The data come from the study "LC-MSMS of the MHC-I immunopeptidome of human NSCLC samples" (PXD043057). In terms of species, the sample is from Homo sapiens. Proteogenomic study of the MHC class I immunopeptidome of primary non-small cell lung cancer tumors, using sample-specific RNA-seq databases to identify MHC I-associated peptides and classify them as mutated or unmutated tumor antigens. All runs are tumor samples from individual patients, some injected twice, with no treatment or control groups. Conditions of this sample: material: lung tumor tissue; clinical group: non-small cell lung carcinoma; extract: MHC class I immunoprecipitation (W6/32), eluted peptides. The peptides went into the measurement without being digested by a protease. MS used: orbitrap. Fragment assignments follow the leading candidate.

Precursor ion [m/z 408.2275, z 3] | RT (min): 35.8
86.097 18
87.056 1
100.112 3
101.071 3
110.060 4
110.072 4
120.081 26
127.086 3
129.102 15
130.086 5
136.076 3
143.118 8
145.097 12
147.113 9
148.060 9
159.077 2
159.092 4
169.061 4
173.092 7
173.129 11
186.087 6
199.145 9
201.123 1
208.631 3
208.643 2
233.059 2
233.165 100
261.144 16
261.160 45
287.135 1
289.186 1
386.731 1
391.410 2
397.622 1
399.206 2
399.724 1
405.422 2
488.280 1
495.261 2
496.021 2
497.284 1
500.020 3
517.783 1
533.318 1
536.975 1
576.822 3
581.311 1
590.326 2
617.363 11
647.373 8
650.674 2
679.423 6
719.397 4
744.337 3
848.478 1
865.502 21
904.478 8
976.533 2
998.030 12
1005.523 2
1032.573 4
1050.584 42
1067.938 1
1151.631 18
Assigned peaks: y1 +K 147.113; y5 679.423; y6 +W 865.502; y7++ +Q 497.284; y8 +G 1050.584; y9 +T 1151.631; b2 +AT 173.092; y1-H2O 129.102; y1-NH3 130.086; y6-NH3 848.478; y7-NH3 976.533; y7-H2O++ 488.280; y8-H2O 1032.573; a2 145.097; int(TGQ) 287.135; int(TRFK) 533.318; immonium Q 101.071; immonium F 120.081; immonium W 159.092
Shortlist:
#1 ATGQWTRFKK | very strong, 99%
Modifications: none; Elemental formula: C56H87N17O14; Calculated monoisotopic mass: 1221.6618 Da; Bond coverage: 6 of 9; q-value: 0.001; Protein: Negative elongation factor A (NELFA, Q9H3P2); Residues: 511-520; Measured neutral mass: 1221.661 Da; Residues whose order the peaks leave open: T6-K9